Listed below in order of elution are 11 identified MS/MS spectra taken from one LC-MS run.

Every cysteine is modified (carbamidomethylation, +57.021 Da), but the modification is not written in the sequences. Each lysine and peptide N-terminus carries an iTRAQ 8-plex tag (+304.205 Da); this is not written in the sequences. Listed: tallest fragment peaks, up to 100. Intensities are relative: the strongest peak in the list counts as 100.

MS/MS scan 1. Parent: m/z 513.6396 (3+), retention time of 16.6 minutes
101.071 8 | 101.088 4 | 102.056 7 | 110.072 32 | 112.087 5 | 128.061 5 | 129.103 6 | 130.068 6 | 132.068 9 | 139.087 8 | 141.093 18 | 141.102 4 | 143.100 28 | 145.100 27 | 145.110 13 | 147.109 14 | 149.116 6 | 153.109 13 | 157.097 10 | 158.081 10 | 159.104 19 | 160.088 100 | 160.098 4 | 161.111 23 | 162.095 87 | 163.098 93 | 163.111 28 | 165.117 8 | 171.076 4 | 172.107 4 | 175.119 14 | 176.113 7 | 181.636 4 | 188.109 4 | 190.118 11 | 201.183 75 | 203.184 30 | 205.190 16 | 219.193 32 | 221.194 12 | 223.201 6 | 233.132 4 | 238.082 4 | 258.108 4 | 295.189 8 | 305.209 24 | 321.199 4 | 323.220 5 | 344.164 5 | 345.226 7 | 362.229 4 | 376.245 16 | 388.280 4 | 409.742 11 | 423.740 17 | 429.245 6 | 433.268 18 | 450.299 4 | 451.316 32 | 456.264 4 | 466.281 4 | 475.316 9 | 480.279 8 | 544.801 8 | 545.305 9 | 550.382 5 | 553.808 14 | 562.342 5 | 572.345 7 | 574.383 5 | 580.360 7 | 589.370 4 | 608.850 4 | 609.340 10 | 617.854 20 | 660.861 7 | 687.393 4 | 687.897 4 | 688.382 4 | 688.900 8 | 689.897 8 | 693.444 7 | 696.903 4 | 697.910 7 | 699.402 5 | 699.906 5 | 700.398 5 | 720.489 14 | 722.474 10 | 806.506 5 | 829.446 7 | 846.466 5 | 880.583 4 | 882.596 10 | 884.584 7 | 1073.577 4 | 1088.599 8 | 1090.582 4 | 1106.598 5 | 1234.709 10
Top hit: QRQELEK
Estimated confidence: 0.90
PTMs: only the fixed ones; Theoretical neutral mass: 1537.9038 Da; Taxon: Homo sapiens; Precursor neutral mass: 1537.897 Da
Assigned peaks: 451.316 -> y1, 580.360 -> y2, 693.444 -> y3, 433.268 -> b1, 589.370 -> b2, 295.189 -> b2++, 846.466 -> b4, 423.740 -> b4++, 480.279 -> b5++, 1088.599 -> b6, 544.801 -> b6++, 562.342 -> y2-H2O, 545.305 -> y6-NH3++, 572.345 -> b2-NH3, 700.398 -> b3-NH3, 829.446 -> b4-NH3, 101.071 -> Q immonium, 102.056 -> E immonium, 112.087 -> R-NH3 immonium, 305.209 -> intact tag

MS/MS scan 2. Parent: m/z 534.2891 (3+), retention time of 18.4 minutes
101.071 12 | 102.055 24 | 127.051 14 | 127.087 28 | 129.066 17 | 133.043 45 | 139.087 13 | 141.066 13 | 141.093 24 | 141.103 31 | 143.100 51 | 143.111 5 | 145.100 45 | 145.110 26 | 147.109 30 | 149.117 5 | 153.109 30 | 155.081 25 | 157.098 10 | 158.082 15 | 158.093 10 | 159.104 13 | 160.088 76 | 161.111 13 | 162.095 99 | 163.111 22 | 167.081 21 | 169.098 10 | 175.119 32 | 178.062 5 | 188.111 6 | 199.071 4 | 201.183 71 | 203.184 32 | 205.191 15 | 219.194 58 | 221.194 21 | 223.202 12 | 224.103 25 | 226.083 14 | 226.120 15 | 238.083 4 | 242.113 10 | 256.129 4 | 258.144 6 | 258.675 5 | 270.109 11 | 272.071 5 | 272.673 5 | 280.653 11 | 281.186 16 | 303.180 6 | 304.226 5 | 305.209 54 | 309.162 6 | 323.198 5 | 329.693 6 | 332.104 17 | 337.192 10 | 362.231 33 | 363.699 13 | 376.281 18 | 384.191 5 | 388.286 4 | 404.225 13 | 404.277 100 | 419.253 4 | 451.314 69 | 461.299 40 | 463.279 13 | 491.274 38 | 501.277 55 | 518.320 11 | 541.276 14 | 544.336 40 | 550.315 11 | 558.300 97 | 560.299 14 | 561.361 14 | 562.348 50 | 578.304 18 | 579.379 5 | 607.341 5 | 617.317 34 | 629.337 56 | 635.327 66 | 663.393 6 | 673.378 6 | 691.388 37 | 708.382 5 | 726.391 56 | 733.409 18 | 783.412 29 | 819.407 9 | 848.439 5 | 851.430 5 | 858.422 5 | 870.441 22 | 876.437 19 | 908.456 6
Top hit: VGTECGNQK
Estimated confidence: 0.99
PTMs: only the fixed ones; Theoretical neutral mass: 1599.8500 Da; Taxon: Homo sapiens; Precursor neutral mass: 1599.845 Da
Assigned peaks: 451.314 -> y1, 579.379 -> y2, 404.277 -> b1, 461.299 -> b2, 562.348 -> b3, 691.388 -> b4, 851.430 -> b5, 908.456 -> b6, 561.361 -> y2-H2O, 733.409 -> y4-NH3, 544.336 -> b3-H2O, 673.378 -> b4-H2O, 376.281 -> a1, 663.393 -> a4, 101.071 -> Q immonium, 102.055 -> E immonium, 133.043 -> C(cam) immonium, 305.209 -> intact tag
Probably co-isolated: GESGPSGPAGPTGAR, 3+, precursor 534.61. Ions: 175.119 -> y1, 404.225 -> y4, 491.274 -> b2, 501.277 -> y5, 558.300 -> y6, 578.304 -> b3, 629.337 -> y7, 635.327 -> b4, 783.412 -> y9, 819.407 -> b6, 870.441 -> y10, 876.437 -> b7

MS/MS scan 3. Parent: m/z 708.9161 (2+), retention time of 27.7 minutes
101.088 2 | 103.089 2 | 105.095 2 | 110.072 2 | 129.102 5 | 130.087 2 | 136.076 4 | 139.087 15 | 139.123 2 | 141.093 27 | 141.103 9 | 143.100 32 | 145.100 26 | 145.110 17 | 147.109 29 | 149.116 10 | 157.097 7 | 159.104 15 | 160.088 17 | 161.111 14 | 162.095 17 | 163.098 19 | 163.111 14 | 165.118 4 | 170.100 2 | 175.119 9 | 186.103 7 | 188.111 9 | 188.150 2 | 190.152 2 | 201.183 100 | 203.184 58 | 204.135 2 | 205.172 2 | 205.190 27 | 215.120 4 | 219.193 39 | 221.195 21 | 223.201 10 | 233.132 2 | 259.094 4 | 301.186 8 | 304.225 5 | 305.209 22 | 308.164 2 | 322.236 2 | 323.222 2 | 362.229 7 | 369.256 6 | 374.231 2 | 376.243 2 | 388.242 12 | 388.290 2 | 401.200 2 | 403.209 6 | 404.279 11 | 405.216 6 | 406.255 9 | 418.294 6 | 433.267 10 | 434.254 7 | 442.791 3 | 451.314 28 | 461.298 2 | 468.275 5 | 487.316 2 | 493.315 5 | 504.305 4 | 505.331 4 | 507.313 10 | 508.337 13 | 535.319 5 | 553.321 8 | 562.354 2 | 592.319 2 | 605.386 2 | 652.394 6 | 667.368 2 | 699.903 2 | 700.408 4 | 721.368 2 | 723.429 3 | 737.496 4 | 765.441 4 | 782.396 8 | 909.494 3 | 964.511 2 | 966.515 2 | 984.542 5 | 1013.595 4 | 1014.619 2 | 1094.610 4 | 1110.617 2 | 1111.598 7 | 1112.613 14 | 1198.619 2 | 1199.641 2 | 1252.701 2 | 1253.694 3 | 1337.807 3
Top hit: TFVAADGK
Estimated confidence: 0.90
PTMs: only the fixed ones; Theoretical neutral mass: 1415.8234 Da; Taxon: Homo sapiens; Precursor neutral mass: 1415.818 Da
Assigned peaks: 451.314 -> y1, 508.337 -> y2, 765.441 -> y5, 406.255 -> b1, 553.321 -> b2, 652.394 -> b3, 723.429 -> b4, 909.494 -> b6, 966.515 -> b7, 535.319 -> b2-H2O, 699.903 -> precursor-H2O++, 700.408 -> precursor-NH3++, 305.209 -> intact tag

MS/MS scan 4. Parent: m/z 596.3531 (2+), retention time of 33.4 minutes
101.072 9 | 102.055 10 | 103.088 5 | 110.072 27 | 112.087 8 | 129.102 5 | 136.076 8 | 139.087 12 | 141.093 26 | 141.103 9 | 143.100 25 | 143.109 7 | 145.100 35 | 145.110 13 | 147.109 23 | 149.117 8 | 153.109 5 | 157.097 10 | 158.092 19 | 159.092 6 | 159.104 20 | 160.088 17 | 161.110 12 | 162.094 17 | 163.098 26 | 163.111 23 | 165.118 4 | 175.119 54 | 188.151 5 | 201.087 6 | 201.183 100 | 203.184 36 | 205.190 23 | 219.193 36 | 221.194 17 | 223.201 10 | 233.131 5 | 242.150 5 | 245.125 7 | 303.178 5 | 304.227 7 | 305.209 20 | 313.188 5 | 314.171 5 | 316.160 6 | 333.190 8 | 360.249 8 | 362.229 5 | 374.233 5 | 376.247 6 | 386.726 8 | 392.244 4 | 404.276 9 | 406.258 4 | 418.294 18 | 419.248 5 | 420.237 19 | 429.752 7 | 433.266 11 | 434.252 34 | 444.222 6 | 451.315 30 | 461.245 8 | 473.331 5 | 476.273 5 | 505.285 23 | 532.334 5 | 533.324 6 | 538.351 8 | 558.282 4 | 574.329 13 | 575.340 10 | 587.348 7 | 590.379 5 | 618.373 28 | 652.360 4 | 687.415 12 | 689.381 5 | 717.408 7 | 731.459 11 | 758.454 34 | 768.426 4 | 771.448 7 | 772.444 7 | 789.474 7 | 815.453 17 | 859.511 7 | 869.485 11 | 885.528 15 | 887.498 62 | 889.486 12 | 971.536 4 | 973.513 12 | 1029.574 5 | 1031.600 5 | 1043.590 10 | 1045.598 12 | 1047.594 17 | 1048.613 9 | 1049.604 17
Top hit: EALLQASR
Estimated confidence: 0.99
PTMs: only the fixed ones; Theoretical neutral mass: 1190.6926 Da; Taxon: Homo sapiens; Precursor neutral mass: 1190.692 Da
Assigned peaks: 175.119 -> y1, 333.190 -> y3, 461.245 -> y4, 574.329 -> y5, 687.415 -> y6, 758.454 -> y7, 434.252 -> b1, 505.285 -> b2, 618.373 -> b3, 731.459 -> b4, 859.511 -> b5, 158.092 -> y1-NH3, 245.125 -> y2-NH3, 316.160 -> y3-NH3, 444.222 -> y4-NH3, 406.258 -> a1, 590.379 -> a3, 587.348 -> precursor-H2O++, 313.188 -> internal LQA, 101.072 -> Q immonium, 102.055 -> E immonium, 112.087 -> R-NH3 immonium

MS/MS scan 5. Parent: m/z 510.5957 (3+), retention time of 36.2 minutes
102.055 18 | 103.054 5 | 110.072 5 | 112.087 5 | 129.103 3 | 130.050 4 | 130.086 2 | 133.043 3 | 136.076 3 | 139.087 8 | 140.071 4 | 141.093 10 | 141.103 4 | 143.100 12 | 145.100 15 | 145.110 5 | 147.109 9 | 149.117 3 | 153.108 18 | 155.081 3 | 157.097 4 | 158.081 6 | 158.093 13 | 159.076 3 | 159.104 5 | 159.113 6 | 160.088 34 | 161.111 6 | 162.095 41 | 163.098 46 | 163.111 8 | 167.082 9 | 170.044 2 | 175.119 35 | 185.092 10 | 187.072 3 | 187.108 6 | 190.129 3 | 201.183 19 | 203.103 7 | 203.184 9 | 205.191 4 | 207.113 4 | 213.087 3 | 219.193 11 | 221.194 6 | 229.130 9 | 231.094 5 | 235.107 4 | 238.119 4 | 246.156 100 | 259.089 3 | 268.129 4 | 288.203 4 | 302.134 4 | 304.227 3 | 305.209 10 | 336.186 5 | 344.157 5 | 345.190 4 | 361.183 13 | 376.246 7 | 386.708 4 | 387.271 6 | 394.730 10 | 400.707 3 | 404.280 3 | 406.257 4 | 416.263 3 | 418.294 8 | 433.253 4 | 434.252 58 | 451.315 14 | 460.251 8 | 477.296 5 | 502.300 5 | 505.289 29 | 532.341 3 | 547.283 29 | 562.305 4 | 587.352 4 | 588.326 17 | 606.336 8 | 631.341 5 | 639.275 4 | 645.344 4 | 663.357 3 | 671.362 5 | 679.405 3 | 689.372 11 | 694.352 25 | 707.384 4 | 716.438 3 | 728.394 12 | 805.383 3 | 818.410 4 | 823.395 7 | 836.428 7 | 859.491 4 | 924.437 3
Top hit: EATTEFSVDAR
Estimated confidence: 0.99
PTMs: only the fixed ones; Theoretical neutral mass: 1528.7676 Da; Taxon: Homo sapiens; Precursor neutral mass: 1528.765 Da
Assigned peaks: 175.119 -> y1, 246.156 -> y2, 361.183 -> y3, 460.251 -> y4, 547.283 -> y5, 694.352 -> y6, 823.395 -> y7, 924.437 -> y8, 434.252 -> b1, 505.289 -> b2, 606.336 -> b3, 707.384 -> b4, 836.428 -> b5, 158.093 -> y1-NH3, 229.130 -> y2-NH3, 344.157 -> y3-NH3, 805.383 -> y7-H2O, 588.326 -> b3-H2O, 689.372 -> b4-H2O, 818.410 -> b5-H2O, 406.257 -> a1, 477.296 -> a2, 159.076 -> internal DA-CO, 159.113 -> internal SV-CO, 185.092 -> internal TT-H2O, 187.072 -> internal DA, 187.108 -> internal SV, 203.103 -> internal TT, 207.113 -> internal FS-CO, 235.107 -> internal FS, 302.134 -> internal SVD, 102.055 -> E immonium, 112.087 -> R-NH3 immonium

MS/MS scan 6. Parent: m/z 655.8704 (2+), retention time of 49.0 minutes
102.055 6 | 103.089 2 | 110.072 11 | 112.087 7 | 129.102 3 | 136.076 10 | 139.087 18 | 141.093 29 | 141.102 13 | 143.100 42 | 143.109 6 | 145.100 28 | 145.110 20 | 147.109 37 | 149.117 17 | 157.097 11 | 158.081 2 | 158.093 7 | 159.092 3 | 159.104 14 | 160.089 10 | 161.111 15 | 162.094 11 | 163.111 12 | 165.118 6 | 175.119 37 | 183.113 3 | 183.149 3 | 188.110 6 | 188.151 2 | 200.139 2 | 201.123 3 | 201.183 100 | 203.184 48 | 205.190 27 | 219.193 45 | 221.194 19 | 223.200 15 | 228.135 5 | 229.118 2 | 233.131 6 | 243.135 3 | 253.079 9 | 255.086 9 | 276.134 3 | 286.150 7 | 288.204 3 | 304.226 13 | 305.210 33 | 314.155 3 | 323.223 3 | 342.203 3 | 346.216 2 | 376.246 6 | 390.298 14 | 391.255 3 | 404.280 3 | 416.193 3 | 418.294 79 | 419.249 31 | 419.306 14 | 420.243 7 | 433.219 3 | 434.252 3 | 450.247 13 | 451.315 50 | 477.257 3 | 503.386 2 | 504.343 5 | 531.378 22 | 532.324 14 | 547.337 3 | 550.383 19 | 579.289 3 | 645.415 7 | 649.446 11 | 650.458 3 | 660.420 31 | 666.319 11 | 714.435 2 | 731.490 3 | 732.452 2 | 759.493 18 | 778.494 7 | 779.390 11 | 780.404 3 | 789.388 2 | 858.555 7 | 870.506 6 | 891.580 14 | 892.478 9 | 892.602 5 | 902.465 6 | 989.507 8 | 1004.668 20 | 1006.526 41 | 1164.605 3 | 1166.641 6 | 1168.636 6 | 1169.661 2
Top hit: NILSEFQR
Estimated confidence: 0.90
PTMs: only the fixed ones; Theoretical neutral mass: 1309.7297 Da; Taxon: Homo sapiens; Precursor neutral mass: 1309.726 Da
Assigned peaks: 175.119 -> y1, 450.247 -> y3, 579.289 -> y4, 666.319 -> y5, 779.390 -> y6, 892.478 -> y7, 419.249 -> b1, 645.415 -> b3, 732.452 -> b4, 158.093 -> y1-NH3, 286.150 -> y2-NH3, 433.219 -> y3-NH3, 714.435 -> b4-H2O, 391.255 -> a1, 504.343 -> a2, 102.055 -> E immonium, 112.087 -> R-NH3 immonium, 305.210 -> intact tag

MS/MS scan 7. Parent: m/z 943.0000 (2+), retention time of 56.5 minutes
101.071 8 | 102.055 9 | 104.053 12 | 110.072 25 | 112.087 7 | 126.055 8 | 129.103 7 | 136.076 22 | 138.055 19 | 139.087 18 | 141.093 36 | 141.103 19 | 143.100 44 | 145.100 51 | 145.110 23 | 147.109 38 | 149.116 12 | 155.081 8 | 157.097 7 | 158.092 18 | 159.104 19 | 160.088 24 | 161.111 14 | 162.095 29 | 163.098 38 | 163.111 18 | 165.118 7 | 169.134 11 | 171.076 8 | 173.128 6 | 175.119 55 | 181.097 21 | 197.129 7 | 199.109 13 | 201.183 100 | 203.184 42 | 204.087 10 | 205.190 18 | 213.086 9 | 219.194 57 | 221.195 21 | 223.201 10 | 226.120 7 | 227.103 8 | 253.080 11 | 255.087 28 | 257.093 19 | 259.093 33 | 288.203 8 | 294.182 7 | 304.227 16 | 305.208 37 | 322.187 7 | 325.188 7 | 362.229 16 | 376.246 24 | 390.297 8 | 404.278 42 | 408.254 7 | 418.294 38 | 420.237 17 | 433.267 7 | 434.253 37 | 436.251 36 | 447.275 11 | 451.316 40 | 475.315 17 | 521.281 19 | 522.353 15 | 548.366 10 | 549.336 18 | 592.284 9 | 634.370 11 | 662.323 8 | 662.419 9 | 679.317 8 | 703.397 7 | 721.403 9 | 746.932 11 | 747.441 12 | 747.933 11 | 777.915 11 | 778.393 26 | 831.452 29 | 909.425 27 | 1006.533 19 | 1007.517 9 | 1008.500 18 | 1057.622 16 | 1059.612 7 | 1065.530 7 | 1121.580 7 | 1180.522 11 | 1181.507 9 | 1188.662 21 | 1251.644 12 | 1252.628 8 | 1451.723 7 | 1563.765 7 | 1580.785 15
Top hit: ESISVSSEQLAQFR
Estimated confidence: 0.90
PTMs: only the fixed ones; Theoretical neutral mass: 1883.9896 Da; Taxon: Homo sapiens; Precursor neutral mass: 1883.985 Da
Assigned peaks: 175.119 -> y1, 322.187 -> y2, 1065.530 -> y9, 1451.723 -> y13, 434.253 -> b1, 521.281 -> b2, 634.370 -> b3, 721.403 -> b4, 1251.644 -> b9, 158.092 -> y1-NH3, 703.397 -> b4-H2O, 101.071 -> Q immonium, 102.055 -> E immonium, 112.087 -> R-NH3 immonium

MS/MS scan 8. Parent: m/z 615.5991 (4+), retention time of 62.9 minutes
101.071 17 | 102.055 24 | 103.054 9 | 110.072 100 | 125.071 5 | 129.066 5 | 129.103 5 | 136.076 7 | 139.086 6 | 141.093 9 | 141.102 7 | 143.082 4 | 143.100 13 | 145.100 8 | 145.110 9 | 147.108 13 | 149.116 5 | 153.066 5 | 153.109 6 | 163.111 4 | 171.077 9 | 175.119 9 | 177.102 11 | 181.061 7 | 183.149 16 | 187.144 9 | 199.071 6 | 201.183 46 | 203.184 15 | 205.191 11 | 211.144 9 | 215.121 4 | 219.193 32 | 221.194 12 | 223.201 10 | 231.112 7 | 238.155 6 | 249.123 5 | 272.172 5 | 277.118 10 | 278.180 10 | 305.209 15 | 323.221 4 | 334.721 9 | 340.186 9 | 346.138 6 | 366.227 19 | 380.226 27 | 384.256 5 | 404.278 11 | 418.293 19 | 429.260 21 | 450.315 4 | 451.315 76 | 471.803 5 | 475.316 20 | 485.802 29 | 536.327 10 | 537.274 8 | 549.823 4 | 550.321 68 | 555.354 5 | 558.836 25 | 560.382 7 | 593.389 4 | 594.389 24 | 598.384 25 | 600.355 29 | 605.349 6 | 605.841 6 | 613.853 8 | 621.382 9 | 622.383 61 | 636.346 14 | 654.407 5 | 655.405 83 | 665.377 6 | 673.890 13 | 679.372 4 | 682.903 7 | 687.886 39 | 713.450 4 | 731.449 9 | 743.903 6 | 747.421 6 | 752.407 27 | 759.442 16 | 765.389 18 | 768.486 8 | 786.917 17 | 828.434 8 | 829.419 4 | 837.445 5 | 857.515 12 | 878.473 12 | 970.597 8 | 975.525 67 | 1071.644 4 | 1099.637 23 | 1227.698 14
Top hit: VRPAELEQFESTIGFK
Estimated confidence: 0.99
PTMs: only the fixed ones; Theoretical neutral mass: 2458.3681 Da; Taxon: Homo sapiens; Precursor neutral mass: 2458.367 Da
Assigned peaks: 451.315 -> y1, 598.384 -> y2, 655.405 -> y3, 768.486 -> y4, 404.278 -> b1, 560.382 -> b2, 857.515 -> b5, 429.260 -> b5++, 970.597 -> b6, 485.802 -> b6++, 1099.637 -> b7, 550.321 -> b7++, 1227.698 -> b8, 687.886 -> b9++, 752.407 -> b10++, 605.349 -> b8-H2O++, 605.841 -> b8-NH3++, 679.372 -> b9-NH3++, 786.917 -> b11-H2O++, 837.445 -> b12-H2O++, 1071.644 -> a7, 101.071 -> Q immonium, 102.055 -> E immonium, 305.209 -> intact tag

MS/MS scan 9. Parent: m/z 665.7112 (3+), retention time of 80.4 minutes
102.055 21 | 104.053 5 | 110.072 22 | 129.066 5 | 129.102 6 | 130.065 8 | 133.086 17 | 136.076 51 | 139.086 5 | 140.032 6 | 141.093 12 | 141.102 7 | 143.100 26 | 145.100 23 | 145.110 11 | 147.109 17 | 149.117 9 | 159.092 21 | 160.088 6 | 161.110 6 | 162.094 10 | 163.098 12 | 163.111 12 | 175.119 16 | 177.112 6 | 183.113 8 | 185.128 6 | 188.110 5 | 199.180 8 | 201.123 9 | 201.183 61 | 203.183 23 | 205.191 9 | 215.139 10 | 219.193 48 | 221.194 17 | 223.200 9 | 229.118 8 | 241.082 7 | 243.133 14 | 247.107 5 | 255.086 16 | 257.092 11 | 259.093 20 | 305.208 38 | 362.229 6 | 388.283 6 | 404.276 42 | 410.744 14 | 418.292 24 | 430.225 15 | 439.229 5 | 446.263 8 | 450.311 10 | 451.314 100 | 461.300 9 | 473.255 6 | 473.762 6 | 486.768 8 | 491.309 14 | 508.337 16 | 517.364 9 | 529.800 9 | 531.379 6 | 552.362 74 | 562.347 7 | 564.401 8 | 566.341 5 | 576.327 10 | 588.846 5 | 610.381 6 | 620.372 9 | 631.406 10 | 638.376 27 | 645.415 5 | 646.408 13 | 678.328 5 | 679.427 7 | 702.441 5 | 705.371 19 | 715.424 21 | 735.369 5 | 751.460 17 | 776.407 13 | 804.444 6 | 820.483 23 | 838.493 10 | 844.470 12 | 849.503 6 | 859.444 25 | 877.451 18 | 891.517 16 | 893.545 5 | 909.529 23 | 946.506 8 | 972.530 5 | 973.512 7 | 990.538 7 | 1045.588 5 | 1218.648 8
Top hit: VSFLSALEEYTK
Estimated confidence: 0.99
PTMs: only the fixed ones; Theoretical neutral mass: 1994.1186 Da; Taxon: Homo sapiens; Precursor neutral mass: 1994.112 Da
Assigned peaks: 451.314 -> y1, 552.362 -> y2, 715.424 -> y3, 844.470 -> y4, 973.512 -> y5, 404.276 -> b1, 491.309 -> b2, 638.376 -> b3, 751.460 -> b4, 838.493 -> b5, 909.529 -> b6, 620.372 -> b3-H2O, 820.483 -> b5-H2O, 891.517 -> b6-H2O, 610.381 -> a3, 102.055 -> E immonium, 136.076 -> Y immonium, 305.208 -> intact tag

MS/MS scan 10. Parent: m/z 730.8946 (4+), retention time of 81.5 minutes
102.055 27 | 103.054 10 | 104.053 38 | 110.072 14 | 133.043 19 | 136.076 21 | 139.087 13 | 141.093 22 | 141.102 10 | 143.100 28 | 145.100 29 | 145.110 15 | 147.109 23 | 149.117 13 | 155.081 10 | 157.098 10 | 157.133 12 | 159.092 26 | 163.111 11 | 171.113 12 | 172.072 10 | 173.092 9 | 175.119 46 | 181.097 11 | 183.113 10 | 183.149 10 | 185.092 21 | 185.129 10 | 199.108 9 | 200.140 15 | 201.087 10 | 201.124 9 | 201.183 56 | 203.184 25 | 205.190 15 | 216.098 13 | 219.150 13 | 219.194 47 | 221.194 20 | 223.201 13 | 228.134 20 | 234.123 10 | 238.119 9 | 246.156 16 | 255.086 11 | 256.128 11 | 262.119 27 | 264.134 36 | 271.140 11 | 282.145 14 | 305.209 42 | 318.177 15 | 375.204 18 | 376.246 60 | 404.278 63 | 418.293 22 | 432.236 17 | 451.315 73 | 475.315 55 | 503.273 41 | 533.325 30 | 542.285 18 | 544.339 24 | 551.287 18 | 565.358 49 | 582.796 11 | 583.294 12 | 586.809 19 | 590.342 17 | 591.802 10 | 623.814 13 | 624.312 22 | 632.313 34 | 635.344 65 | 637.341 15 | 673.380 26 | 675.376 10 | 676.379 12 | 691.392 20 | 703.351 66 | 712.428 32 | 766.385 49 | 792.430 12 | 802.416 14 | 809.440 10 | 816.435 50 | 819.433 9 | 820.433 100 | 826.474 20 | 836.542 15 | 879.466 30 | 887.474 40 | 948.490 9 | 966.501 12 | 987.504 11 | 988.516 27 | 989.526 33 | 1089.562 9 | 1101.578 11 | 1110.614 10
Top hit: VEGTEPTTAFNLFVGNLNFNK
Estimated confidence: 0.99
PTMs: only the fixed ones; Theoretical neutral mass: 2919.5592 Da; Taxon: Homo sapiens; Precursor neutral mass: 2919.549 Da
Assigned peaks: 451.315 -> y1, 565.358 -> y2, 712.428 -> y3, 826.474 -> y4, 1110.614 -> y7, 404.278 -> b1, 533.325 -> b2, 590.342 -> b3, 691.392 -> b4, 820.433 -> b5, 809.440 -> y4-NH3, 673.380 -> b4-H2O, 802.416 -> b5-H2O, 1101.578 -> b8-H2O, 271.140 -> internal VGN, 375.204 -> internal FNL, 102.055 -> E immonium, 305.209 -> intact tag

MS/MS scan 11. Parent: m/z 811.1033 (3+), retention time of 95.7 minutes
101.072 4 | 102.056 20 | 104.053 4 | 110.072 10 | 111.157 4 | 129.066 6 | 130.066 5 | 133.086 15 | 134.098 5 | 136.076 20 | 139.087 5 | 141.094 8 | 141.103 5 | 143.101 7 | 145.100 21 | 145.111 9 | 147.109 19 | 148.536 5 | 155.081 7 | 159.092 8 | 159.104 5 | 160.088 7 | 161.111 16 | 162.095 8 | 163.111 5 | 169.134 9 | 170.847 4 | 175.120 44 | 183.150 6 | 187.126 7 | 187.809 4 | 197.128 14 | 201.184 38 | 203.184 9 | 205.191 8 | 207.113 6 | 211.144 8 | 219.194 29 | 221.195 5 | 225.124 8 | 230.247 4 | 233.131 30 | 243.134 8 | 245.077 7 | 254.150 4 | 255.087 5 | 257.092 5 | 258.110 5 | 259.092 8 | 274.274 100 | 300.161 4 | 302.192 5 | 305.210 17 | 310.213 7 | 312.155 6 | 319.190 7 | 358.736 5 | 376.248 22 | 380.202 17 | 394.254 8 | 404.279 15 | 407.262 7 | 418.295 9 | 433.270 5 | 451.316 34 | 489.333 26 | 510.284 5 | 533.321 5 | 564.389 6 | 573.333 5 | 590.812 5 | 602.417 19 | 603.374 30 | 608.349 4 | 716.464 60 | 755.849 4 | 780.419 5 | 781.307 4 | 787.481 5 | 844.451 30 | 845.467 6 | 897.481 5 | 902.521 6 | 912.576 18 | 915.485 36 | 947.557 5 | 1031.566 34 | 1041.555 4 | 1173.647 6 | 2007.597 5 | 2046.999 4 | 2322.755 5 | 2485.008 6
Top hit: ALINADELASDVAGAEALLDR
Estimated confidence: 0.90
PTMs: only the fixed ones; Theoretical neutral mass: 2430.2909 Da; Taxon: Homo sapiens; Precursor neutral mass: 2430.288 Da
Assigned peaks: 175.120 -> y1, 844.451 -> y8, 915.485 -> y9, 376.248 -> b1, 489.333 -> b2, 602.417 -> b3, 716.464 -> b4, 902.521 -> b6, 1031.566 -> b7, 897.481 -> y9-H2O, 258.110 -> internal GAE, 102.056 -> E immonium, 305.210 -> intact tag

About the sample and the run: The material is from Homo sapiens. The sample: material: uterosacral ligament connective tissue. Digest: trypsin. Which instrument? Q Exactive.